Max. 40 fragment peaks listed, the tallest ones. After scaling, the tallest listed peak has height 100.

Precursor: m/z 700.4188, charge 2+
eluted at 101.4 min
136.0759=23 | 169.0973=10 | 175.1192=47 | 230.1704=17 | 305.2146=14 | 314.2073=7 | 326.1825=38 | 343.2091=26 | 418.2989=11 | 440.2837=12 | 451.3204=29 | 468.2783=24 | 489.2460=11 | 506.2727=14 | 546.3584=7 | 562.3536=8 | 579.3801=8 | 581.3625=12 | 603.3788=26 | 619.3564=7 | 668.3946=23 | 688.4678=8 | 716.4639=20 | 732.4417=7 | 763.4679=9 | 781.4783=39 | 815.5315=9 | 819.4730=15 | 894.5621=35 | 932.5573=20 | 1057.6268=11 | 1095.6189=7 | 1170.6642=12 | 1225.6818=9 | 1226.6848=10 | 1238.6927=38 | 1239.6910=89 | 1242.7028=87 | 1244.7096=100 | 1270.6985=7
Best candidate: (+304.21)-YLSLLYPAR, confident
Modifications: a TMTpro tag on the N-terminus; Molecular formula: C61[13C]7H107N13[15N]2O16; Calculated mass: 1398.8196 Da; Cleavages seen: 7 of 8; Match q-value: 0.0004; Source protein: Protein mono-ADP-ribosyltransferase PARP4 (PARP4, Q9UKK3); Location: 959-967; Taxon: Homo sapiens
Explained peaks: 136.0759: immonium Y, 169.0973: int. PA, 175.1192: y1, 305.2146: whole tag, 314.2073: int. LSL, 326.1825: y3-NH3, 343.2091: y3, 440.2837: a1, 468.2783: b1, 489.2460: y4-NH3, 506.2727: y4, 581.3625: b2, 619.3564: y5, 668.3946: b3, 732.4417: y6, 763.4679: b4-H2O, 781.4783: b4, 819.4730: y7, 894.5621: b5, 932.5573: y8, 1057.6268: b6

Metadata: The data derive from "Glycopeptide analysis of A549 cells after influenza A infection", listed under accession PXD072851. Recorded for this sample: organism: Homo sapiens; influenza A virus; strain: A549; material: cells; fraction: F14. Peptides were produced with trypsin as the protease. Peptide fragmentation: HCD.